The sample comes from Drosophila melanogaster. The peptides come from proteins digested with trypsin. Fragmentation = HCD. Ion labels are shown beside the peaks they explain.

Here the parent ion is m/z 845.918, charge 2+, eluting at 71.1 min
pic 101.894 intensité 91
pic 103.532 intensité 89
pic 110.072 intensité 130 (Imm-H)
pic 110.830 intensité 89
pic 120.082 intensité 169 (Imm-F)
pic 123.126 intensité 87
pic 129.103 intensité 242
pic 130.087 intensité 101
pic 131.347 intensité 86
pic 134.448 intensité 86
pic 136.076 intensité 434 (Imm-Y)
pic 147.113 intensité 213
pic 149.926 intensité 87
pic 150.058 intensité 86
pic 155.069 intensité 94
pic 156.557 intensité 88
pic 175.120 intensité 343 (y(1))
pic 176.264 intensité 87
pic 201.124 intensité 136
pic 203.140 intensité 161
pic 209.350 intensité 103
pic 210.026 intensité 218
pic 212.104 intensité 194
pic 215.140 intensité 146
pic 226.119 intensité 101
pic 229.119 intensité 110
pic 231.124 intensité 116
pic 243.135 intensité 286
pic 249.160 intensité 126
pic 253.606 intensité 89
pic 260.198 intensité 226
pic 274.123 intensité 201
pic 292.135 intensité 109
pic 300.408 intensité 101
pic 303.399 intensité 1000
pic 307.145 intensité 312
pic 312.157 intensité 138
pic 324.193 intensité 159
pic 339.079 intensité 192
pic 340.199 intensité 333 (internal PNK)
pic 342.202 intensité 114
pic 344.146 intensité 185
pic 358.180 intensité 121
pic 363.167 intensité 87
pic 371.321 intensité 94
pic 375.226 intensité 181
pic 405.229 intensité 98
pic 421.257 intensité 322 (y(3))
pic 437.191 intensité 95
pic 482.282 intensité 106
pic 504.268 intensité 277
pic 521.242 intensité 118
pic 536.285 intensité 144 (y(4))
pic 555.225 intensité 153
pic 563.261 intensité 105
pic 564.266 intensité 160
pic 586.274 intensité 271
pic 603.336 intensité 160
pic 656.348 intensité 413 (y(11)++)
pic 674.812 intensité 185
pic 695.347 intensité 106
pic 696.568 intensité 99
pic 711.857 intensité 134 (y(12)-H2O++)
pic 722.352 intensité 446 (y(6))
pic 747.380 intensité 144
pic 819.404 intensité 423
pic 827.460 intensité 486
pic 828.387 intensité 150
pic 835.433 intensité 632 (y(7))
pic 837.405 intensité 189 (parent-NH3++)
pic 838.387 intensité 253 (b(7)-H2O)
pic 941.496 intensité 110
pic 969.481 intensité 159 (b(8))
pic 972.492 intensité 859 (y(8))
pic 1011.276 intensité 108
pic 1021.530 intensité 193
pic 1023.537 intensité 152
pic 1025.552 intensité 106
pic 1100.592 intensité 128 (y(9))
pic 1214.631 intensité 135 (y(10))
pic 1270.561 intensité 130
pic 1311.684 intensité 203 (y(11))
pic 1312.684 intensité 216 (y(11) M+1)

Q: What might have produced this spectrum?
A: YSEPNKHLGEDFVR
Posterior probability: 0.99
Could also be: none

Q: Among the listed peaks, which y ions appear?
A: y1, y3, y4, y6, y7, y8, y9, y10 and y11.

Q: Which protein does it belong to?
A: FI04487p (Kyat, Q8SXC2), residues 416 to 429.